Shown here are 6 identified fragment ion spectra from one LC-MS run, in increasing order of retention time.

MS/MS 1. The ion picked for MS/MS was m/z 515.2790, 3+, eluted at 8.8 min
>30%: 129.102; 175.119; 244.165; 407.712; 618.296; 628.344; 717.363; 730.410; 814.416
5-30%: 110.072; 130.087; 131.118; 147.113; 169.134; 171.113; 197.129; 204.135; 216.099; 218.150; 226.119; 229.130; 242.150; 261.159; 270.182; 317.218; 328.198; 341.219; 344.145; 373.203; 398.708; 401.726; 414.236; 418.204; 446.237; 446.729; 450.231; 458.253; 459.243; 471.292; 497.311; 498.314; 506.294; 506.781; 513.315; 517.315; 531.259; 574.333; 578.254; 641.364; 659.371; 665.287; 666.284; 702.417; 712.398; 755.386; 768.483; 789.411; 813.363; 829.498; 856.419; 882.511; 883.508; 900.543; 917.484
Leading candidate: KLTTSAGAPVSNNQR - 90%
Protein: catalase (Celly_3031, F0RDA6)
Order not fixed by the main ion series: K1-G7, N12-Q14
Ion assignments: y1 175.119, internal SAG 216.099, internal GAP 226.119, y7-H2O^2 398.708, y7^2 407.712, b9^2 414.236, y4 531.259, y5 618.296, b7-H2O 641.364, b7 659.371, a8 702.417, b8-H2O 712.398, y6 717.363, b8 730.410, y7 814.416

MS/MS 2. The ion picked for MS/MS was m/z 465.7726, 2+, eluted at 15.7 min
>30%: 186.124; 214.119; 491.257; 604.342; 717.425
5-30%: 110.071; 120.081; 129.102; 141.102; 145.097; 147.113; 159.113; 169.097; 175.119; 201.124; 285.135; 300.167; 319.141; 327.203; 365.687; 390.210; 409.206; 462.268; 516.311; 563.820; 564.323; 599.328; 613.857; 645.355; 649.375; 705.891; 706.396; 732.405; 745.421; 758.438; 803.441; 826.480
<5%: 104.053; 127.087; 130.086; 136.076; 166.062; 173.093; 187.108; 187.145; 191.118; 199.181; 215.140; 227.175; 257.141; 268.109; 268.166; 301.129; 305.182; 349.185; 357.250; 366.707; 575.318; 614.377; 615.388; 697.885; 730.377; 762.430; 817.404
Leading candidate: NVIITGASR - 99%
Protein: 3-oxoacyl-[acyl-carrier-protein] reductase (Celly_2962, F0RCP7)
Order not fixed by the main ion series: N1-V2, G6-S8
Ion assignments: y1 175.119, a2 186.124, internal IT-CO 187.145, internal II-CO 199.181, b2 214.119, internal IT 215.140, internal II 227.175, b3 327.203, y4 390.210, y5 491.257, y6 604.342, y7 717.425

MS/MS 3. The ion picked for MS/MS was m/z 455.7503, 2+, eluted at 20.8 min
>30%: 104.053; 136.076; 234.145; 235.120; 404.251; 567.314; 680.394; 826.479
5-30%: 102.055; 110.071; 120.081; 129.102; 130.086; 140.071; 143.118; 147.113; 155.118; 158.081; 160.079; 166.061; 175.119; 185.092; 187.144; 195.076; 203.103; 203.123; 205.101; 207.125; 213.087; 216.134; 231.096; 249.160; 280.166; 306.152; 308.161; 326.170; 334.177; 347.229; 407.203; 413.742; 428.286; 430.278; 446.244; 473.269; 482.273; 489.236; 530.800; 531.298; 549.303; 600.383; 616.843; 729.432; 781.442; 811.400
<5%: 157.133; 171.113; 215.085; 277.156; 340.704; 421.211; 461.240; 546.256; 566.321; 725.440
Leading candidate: ETLYGISK - 99%
Protein: Peptidoglycan-binding lysin domain protein (Celly_0224, F0RH21)
Order not fixed by the main ion series: none
Ion assignments: a1 102.055, y1-H2O 129.102, y1-NH3 130.086, Y immonium 136.076, internal GI-CO 143.118, y1 147.113, internal GI 171.113, a2 203.103, b2-H2O 213.087, y2-H2O 216.134, b2 231.096, y2 234.145, internal LY-CO 249.160, internal LY 277.156, b3-H2O 326.170, internal LYG 334.177, y6^2 340.704, y3 347.229, y4 404.251, internal YGIS 421.211, b4-H2O 489.236, b5-H2O 546.256, y5-H2O 549.303, y5 567.314, y6 680.394, y7 781.442

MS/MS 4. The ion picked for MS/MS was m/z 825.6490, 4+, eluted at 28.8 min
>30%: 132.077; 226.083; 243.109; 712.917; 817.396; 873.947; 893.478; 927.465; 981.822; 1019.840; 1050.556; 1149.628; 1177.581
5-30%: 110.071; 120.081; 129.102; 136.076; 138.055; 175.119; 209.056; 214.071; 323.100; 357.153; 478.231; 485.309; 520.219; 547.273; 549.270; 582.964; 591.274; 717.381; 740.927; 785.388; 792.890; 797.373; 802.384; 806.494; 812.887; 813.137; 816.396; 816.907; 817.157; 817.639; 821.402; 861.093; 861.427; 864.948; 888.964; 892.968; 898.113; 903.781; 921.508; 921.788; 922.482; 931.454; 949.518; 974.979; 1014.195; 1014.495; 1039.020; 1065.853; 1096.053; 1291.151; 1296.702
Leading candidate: NQNYAQNIYNKSDPTDHFVEDGSFVKIR - 99%
Protein: TonB-dependent receptor plug (Celly_2141, F0REY7)
Order not fixed by the main ion series: N1-Q2, N7-I8, P14-D16, G22-I27
Ion assignments: H immonium 110.071, F immonium 120.081, Y immonium 136.076, y1 175.119, b2-NH3 226.083, b2 243.109, b3 357.153, b4 520.219, y15^3 582.964, y12^2 717.381, y20^3 785.388, y7 806.494, y14-NH3^2 816.907, prec-NH3^4 821.402, y22^3 861.093, y22^3 13C 861.427, y15-H2O^2 864.948, y15^2 873.947, y23^3 903.781, y8 921.508, y24^3 927.465, y16^2 931.454, y17^2 974.979, y25^3 981.822, y26^3 1019.840, y18^2 1039.020, y9 1050.556, y19^2 1096.053, y10 1149.628, y20^2 1177.581, y22^2 1291.151, y11 1296.702

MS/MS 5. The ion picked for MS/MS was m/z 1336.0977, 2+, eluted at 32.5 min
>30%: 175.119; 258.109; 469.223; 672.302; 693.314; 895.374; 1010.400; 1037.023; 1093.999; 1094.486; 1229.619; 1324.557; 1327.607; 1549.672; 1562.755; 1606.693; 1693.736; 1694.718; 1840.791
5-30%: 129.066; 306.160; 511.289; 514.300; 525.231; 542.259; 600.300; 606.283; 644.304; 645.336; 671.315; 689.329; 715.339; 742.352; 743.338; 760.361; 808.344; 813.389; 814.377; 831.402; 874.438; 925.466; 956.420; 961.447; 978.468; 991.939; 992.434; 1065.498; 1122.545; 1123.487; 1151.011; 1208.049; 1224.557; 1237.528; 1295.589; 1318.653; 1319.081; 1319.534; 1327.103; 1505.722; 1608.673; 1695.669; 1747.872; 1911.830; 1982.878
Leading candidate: GAELNGFAAFSGPQSNIDSDSHYMR - 99%
Protein: RagB/SusD domain-containing protein (Celly_0666, F0RB99)
Order not fixed by the main ion series: G1-A2, N5-G6, P13-Q14
Ion assignments: b2 129.066, y1 175.119, b3 258.109, y2 306.160, y3 469.223, b6-NH3 525.231, b6 542.259, y4 606.283, b7-H2O 671.315, b7-NH3 672.302, b7 689.329, y5 693.314, b8-H2O 742.352, b8-NH3 743.338, b8 760.361, y6 808.344, b9-H2O 813.389, b9-NH3 814.377, b9 831.402, y7 895.374, y17^2 956.420, b10-NH3 961.447, b10 978.468, y18^2 991.939, y18^2 13C 992.434, y8 1010.400, b11 1065.498, y9 1123.487, y21^2 1151.011, y10 1237.528, y11 1324.557, prec-H2O^2 1327.103, y13 1549.672, y14 1606.693, y15 1693.736, y16 1840.791, y17 1911.830, y18 1982.878

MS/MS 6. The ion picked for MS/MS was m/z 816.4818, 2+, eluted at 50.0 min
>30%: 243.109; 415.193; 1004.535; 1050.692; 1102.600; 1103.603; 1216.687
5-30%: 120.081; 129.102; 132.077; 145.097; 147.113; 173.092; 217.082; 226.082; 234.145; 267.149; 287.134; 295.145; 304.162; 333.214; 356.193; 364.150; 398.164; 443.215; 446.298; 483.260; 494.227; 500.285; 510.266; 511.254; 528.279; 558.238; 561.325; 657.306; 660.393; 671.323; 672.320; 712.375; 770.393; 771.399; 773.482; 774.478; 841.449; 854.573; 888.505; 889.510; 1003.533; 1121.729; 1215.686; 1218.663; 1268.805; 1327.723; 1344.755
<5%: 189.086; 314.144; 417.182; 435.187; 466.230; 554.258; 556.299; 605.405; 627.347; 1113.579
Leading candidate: SEFFAPVPVLVLSVK - 90%
Protein: UspA domain-containing protein (Celly_1213, F0RG75)
Order not fixed by the main ion series: S1-E2, P6-V7, P8-V11, S13-V14
Ion assignments: F immonium 120.081, y1-H2O 129.102, y1 147.113, a2 189.086, b2 217.082, y3 333.214, b3 364.150, y4 446.298, internal PVPVLV 605.405, y8 854.573, y10 1050.692, y11 1121.729, y12 1268.805
Apparently also in the isolation window: TANQIVDDLVDIVSK (2+, m/z 815.44): b2 173.092, y2 234.145, b3 287.134, b4 415.193, b5 528.279, y5 561.325, b6 627.347, y6 660.393, y7 773.482, y8 888.505, y9 1003.533, y10 1102.600, y11 1215.686

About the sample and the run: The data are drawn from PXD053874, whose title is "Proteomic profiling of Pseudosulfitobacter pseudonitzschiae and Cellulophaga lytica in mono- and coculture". Species in the dataset: Cellulophaga lytica and Pseudosulfitobacter pseudonitzschiae. Sample details: material: cells from agar colonies; medium: RMAR agar (1.2% agar). Digest: trypsin. Setup: Orbitrap Exploris 480, HCD.